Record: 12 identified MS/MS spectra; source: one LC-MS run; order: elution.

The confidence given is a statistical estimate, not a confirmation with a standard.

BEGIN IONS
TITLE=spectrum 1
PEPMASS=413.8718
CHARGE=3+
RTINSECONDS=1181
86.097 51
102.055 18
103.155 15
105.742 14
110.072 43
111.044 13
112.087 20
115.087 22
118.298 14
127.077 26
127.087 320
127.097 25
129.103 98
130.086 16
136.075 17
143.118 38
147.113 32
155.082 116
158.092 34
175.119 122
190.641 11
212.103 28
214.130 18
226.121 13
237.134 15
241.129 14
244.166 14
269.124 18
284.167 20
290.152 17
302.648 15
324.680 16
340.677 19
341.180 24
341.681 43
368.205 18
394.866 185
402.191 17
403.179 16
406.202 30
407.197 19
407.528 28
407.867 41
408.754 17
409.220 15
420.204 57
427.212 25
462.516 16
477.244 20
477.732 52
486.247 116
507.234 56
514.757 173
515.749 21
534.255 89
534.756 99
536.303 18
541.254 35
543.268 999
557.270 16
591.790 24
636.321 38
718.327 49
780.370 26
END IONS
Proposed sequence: GPGGPRGGPSGGMR [confident]
Ions assigned: 112.087 imm(R-NH3), 127.087 a2, 155.082 b2, 158.092 y1-NH3, 175.119 y1, 212.103 b3, 214.130 int(RG), 241.129 a4, 269.124 b4, 290.152 b7^2, 302.648 y6^2, 368.205 int(GGPR), 394.866 y13^3, 402.191 b10-NH3^2, 403.179 y4-NH3, 407.867 precursor-H2O^3, 420.204 y4, 477.244 y10-H2O^2, 477.732 y10-NH3^2, 486.247 y10^2, 507.234 y5, 514.757 y11^2, 534.756 y12-NH3^2, 543.268 y12^2, 591.790 y13^2, 636.321 b8, 718.327 y8

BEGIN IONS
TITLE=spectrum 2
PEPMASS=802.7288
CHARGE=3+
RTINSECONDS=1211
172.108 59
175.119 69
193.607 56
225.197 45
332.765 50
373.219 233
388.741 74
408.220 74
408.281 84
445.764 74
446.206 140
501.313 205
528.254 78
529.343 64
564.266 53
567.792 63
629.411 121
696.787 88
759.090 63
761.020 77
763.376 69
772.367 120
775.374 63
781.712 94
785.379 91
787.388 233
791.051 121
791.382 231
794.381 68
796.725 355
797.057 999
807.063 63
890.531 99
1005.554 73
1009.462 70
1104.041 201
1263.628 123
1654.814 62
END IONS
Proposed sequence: QASQTRGQQSAEEDNFKKPTR [confident]
Ions assigned: 172.108 a2, 175.119 y1, 373.219 y3, 388.741 y6^2, 445.764 y7^2, 501.313 y4, 567.792 y9^2, 629.411 y5, 775.374 y13^2, 796.725 precursor-H2O^3, 797.057 precursor-NH3^3, 890.531 y7, 1005.554 y8, 1104.041 y19^2, 1263.628 y10

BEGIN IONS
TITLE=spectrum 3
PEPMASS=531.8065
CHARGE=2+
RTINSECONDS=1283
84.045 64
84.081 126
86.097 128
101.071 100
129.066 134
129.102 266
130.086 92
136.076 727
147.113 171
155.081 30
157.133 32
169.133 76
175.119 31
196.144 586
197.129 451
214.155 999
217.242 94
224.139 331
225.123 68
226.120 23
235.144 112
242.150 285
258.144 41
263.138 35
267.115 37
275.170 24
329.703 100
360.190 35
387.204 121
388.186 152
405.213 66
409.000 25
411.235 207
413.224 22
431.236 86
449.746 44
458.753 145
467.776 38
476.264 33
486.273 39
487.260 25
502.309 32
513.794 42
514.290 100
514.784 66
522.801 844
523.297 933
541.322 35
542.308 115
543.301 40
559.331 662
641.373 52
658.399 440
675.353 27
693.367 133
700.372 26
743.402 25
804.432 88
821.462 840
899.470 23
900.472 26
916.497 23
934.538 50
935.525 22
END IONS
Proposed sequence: QIYVGRAQK [confident]
Ions assigned: 84.045 imm(Q-NH3), 84.081 imm(K-NH3), 86.097 imm(L/I), 101.071 a1, 129.102 y1-H2O, 130.086 y1-NH3, 136.076 imm(Y), 147.113 y1, 214.155 a2, 224.139 b2-H2O, 225.123 b2-NH3, 235.144 int(YV-CO), 242.150 b2, 258.144 y2-NH3, 263.138 int(YV), 275.170 y2, 329.703 y6^2, 387.204 b3-H2O, 388.186 b3-NH3, 405.213 b3, 411.235 y7^2, 413.224 int(GRAQ), 449.746 b8-H2O^2, 458.753 b8^2, 467.776 y8^2, 476.264 int(YVGR), 486.273 b4-H2O, 502.309 y4, 522.801 precursor-H2O^2, 523.297 precursor-NH3^2, 542.308 y5-NH3, 559.331 y5, 641.373 y6-NH3, 658.399 y6, 700.372 b6-NH3, 804.432 y7-NH3, 821.462 y7, 899.470 b8-NH3, 916.497 b8, 934.538 y8

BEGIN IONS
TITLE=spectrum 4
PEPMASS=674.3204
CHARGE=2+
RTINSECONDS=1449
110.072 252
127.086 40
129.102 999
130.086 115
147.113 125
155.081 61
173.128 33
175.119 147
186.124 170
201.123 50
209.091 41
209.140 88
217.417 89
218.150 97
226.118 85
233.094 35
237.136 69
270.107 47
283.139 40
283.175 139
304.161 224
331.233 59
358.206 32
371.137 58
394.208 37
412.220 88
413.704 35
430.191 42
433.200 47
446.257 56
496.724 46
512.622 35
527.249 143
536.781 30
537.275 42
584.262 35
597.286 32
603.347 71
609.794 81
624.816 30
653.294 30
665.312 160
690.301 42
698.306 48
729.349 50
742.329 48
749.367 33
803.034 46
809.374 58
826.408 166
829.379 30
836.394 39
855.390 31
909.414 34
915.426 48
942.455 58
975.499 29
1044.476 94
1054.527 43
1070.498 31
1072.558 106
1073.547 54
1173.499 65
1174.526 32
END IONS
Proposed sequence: EMQLRQEEER [confident]
Ions assigned: 175.119 y1, 233.094 a2, 304.161 y2, 371.137 b3-H2O, 433.200 y3, 609.794 y9^2, 665.312 precursor-H2O^2, 690.301 y5, 829.379 y6-NH3, 915.426 b7, 942.455 y7-NH3, 1044.476 b8, 1070.498 y8-NH3, 1173.499 b9

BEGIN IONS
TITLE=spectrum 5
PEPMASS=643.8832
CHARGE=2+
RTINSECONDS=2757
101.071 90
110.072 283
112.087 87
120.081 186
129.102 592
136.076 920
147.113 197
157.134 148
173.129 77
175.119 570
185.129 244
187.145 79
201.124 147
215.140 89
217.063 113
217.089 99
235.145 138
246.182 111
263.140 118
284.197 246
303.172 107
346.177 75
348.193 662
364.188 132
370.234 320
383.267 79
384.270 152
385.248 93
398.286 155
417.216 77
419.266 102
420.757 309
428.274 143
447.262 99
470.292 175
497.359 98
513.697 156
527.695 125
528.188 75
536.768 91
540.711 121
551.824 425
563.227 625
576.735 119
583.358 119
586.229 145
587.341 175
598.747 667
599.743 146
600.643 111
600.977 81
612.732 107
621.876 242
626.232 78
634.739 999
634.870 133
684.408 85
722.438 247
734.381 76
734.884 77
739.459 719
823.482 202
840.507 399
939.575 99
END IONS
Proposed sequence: LAYVTPTIPRR [confident]
Ions assigned: 112.087 imm(R-NH3), 136.076 imm(Y), 157.134 a2, 173.129 int(VT-CO), 175.119 y1, 185.129 b2, 187.145 int(TI-CO), 201.124 int(VT), 215.140 int(TI), 235.145 int(YV-CO), 263.140 int(YV), 346.177 int(YVT-H2O), 348.193 b3, 364.188 int(YVT), 370.234 y6^2, 419.266 a4, 420.757 y7^2, 428.274 y3, 447.262 b4, 470.292 y8^2, 551.824 y9^2, 587.341 y10^2, 722.438 y6-NH3, 739.459 y6, 823.482 y7-NH3, 840.507 y7, 939.575 y8

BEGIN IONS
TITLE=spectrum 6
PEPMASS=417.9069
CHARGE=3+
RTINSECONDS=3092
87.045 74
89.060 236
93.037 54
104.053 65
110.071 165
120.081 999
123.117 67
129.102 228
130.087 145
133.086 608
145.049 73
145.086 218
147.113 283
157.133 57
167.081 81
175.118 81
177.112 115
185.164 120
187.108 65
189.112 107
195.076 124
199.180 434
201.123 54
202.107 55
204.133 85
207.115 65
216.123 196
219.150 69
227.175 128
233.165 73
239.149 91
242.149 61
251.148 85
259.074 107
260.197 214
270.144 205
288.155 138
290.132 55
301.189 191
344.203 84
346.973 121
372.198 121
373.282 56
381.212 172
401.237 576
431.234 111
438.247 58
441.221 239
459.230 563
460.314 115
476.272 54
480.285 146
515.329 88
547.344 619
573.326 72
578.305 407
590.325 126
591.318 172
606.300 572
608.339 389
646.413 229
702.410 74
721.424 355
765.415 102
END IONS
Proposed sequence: RGSASFVSSLLK [confident]
Ions assigned: 120.081 imm(F), 129.102 y1-H2O, 130.087 y1-NH3, 147.113 y1, 260.197 y2, 270.144 int(SSL-H2O), 288.155 int(SSL), 344.203 a4, 372.198 b4, 373.282 y3, 401.237 int(SSLL), 431.234 a5, 441.221 b5-H2O, 459.230 b5, 460.314 y4, 547.344 y5, 578.305 a6, 606.300 b6, 646.413 y6
Apparently also in the isolation window: ILQVSFK, charge 2, m/z 417.76; its peaks: 227.175 b2, 381.212 y3, 480.285 y4, 608.339 y5, 721.424 y6

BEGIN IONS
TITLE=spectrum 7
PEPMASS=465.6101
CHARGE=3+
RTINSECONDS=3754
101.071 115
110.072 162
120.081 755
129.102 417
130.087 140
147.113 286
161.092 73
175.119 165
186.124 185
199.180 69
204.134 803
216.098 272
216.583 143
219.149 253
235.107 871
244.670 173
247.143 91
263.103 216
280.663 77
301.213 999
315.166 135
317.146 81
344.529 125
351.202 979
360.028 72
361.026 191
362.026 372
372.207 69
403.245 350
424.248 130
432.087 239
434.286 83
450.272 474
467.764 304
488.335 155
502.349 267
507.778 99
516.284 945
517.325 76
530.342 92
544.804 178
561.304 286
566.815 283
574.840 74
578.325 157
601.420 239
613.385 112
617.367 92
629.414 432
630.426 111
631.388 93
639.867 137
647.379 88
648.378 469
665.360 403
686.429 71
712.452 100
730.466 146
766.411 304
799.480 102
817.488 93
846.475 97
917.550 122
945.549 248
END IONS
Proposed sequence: VFRLITSQVFGK [confident]
Ions assigned: 101.071 imm(Q), 120.081 imm(F), 129.102 y1-H2O, 130.087 y1-NH3, 147.113 y1, 186.124 y2-H2O, 204.134 y2, 216.098 int(SQ), 219.149 a2, 247.143 b2, 315.166 int(SQV), 317.146 int(TSQ), 351.202 y3, 403.245 b3, 450.272 y4, 530.342 int(FRLI), 561.304 y5-NH3, 574.840 y10^2, 578.325 y5, 601.420 a5, 629.414 b5, 639.867 y11-NH3^2, 648.378 y11^2, 665.360 y6, 712.452 b6-H2O, 730.466 b6, 766.411 y7, 799.480 b7-H2O, 817.488 b7, 917.550 a8, 945.549 b8

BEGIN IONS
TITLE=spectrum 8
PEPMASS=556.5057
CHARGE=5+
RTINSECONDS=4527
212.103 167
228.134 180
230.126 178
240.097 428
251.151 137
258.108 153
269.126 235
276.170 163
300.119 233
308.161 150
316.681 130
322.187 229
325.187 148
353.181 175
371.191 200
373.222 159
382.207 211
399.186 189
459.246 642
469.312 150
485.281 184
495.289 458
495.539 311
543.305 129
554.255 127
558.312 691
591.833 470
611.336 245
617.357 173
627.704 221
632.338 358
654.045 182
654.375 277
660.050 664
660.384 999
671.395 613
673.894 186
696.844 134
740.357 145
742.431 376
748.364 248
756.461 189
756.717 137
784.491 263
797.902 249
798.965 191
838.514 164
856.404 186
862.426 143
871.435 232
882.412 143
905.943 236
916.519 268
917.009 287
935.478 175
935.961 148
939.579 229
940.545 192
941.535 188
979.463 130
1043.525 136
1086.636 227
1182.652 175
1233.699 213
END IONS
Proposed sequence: EQINSQTPGNLLHLFFTNVRPPKK [confident]
Ions assigned: 240.097 b2-H2O, 258.108 b2, 269.126 int(PGN), 353.181 b3-H2O, 371.191 b3, 382.207 int(PGNL), 469.312 y4, 495.289 y12^3, 554.255 b5-H2O, 617.357 y10^2, 627.704 y16^3, 660.050 y17^3, 660.384 y17^3 isotope, 673.894 y11^2, 742.431 y12^2, 798.965 y13^2, 838.514 y7, 939.579 y8, 1086.636 y9, 1233.699 y10
Apparently also in the isolation window: ASEPAGGPRREDIVDTMVFKPSDVLLVHFR, charge 6, m/z 557.29; its peaks: 322.187 y2, 459.246 y3, 558.312 y4, 671.395 y5, 1182.652 y10

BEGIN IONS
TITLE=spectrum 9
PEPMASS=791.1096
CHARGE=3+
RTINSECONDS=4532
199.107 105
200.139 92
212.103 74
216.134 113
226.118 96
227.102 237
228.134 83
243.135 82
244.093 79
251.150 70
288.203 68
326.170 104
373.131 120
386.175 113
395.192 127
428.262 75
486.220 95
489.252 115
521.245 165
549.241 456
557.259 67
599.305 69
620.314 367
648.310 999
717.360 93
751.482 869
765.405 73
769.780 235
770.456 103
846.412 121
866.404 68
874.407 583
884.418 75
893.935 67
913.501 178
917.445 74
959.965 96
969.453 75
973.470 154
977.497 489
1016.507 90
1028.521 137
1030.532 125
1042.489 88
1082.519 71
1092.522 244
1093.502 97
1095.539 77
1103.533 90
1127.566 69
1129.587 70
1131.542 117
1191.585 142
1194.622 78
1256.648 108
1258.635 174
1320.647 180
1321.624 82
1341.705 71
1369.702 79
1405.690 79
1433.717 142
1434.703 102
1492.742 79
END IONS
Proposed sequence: GGGISM(+15.99)RELIVEFSKPLLPVGR [fairly confident]
Ions assigned: 428.262 y4, 751.482 y7, 917.445 b9, 1030.532 b10, 1129.587 b11, 1258.635 b12, 1341.705 b13-CH4SO, 1405.690 b13, 1492.742 b14
Apparently also in the isolation window: RDNYVPEVSALDQEIIEVDPDTKEM(+15.99)LK, charge 4, m/z 791.39; its peaks: 386.175 b3, 549.241 b4, 648.310 b5, 874.407 b7, 973.470 b8, 977.497 y8, 1092.522 y9, 1131.542 b10, 1191.585 y10, 1433.717 y12

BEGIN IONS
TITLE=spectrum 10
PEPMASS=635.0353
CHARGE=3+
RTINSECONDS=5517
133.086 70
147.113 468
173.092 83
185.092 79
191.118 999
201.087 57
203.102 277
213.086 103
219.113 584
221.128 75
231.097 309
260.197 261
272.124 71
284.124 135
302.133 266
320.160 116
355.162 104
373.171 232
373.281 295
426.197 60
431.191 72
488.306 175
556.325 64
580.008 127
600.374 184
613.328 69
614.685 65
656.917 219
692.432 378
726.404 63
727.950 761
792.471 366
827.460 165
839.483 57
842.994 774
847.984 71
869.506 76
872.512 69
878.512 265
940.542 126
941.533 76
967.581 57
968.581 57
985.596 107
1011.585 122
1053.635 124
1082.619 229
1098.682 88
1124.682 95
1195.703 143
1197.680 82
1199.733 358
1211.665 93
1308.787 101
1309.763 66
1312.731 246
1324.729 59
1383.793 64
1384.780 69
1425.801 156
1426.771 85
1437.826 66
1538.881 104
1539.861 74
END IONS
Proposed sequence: FATEAAITILRIDDLIK [confident]
Ions assigned: 147.113 y1, 173.092 int(AT), 191.118 a2, 201.087 int(EA), 203.102 int(TE-CO), 213.086 int(TE-H2O), 219.113 b2, 231.097 int(TE), 260.197 y2, 272.124 int(EAA), 284.124 int(ATE-H2O), 302.133 int(ATE), 320.160 b3, 373.171 int(ATEA), 373.281 y3, 431.191 b4-H2O, 488.306 y4, 600.374 y10^2, 656.917 y11^2, 692.432 y12^2, 727.950 y13^2, 792.471 y14^2, 842.994 y15^2, 869.506 y16-H2O^2, 872.512 y7, 878.512 y16^2, 968.581 y8-NH3, 985.596 y8, 1098.682 y9, 1199.733 y10

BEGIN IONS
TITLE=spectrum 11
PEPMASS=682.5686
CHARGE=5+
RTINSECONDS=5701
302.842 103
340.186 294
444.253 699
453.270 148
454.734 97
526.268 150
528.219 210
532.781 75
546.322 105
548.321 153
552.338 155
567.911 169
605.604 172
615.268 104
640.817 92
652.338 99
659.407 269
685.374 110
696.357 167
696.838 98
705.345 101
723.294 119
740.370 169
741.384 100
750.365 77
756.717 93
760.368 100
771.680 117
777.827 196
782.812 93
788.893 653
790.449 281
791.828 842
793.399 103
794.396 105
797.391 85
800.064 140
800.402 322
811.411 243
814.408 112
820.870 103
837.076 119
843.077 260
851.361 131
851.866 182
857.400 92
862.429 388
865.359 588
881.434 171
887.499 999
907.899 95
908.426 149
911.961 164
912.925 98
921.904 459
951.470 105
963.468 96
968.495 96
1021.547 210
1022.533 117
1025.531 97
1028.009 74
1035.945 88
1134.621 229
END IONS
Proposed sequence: GQHFLLDPLLPELLVFPAQTDLHEHPLYR [confident]
Ions assigned: 340.186 b6-NH3^2, 453.270 int(LLPE), 454.734 b8^2, 526.268 y13^3, 532.781 y8^2, 548.321 y4, 552.338 int(PELLV), 640.817 y10^2, 685.374 y5, 740.370 y12^2, 788.893 y13^2, 793.399 b7-H2O, 794.396 b7-NH3, 797.391 y6-NH3, 811.411 b7, 814.408 y6, 862.429 y14^2, 911.961 y15^2, 951.470 y7, 968.495 y16^2, 1021.547 b9, 1134.621 b10

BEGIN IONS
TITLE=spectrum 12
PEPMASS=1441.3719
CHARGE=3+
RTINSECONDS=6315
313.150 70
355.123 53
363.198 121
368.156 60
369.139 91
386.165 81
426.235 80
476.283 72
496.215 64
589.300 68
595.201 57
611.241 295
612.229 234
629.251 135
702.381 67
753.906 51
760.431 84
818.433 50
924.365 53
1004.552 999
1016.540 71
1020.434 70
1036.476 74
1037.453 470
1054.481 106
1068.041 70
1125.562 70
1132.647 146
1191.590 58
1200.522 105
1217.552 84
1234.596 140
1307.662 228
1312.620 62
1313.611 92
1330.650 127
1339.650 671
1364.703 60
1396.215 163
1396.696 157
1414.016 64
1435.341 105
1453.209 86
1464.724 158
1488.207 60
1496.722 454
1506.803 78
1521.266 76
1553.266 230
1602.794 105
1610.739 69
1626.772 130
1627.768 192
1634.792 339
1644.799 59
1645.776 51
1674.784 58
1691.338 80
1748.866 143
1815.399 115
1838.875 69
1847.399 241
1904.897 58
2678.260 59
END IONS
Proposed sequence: QQEQDPTNLYISNLPLSMDEQELENM(+15.99)LKPFGQVISTR [confident]
Ions assigned: 313.150 int(PTN), 363.198 y3, 368.156 b3-H2O, 369.139 b3-NH3, 386.165 b3, 426.235 int(PTNL), 476.283 y4, 496.215 b4-H2O, 589.300 int(PTNLY), 611.241 b5-H2O, 612.229 b5-NH3, 629.251 b5, 702.381 int(PTNLYI), 753.906 y13^2, 760.431 y7, 818.433 y14^2, 924.365 b8-NH3, 1004.552 y9, 1036.476 b9-H2O, 1037.453 b9-NH3, 1054.481 b9, 1068.041 y18^2, 1125.562 y19^2, 1132.647 y10, 1200.522 b10-NH3, 1217.552 b10, 1234.596 y21^2, 1307.662 y23-CH4SO^2, 1312.620 b11-H2O, 1313.611 b11-NH3, 1330.650 b11, 1339.650 y23^2, 1396.215 y24^2, 1435.341 precursor-H2O^3, 1453.209 y25^2, 1488.207 y26-NH3^2, 1496.722 y26^2, 1506.803 y13, 1553.266 y27^2, 1626.772 b14-H2O, 1627.768 b14-NH3, 1634.792 y28^2, 1644.799 b14, 1691.338 y29^2, 1847.399 y32^2

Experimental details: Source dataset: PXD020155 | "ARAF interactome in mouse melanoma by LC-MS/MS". Organism(s): Mus musculus. Recorded for this sample: strain: NRAS-mutated mouse melanoma cells; material: cultured melanoma cells; medium: HAM F-12 with 10% fetal bovine serum; extract: anti-ARAF immunoprecipitation, on-bead tryptic digest. Protease for the digest: trypsin. These are HCD spectra acquired on Q Exactive HF-X.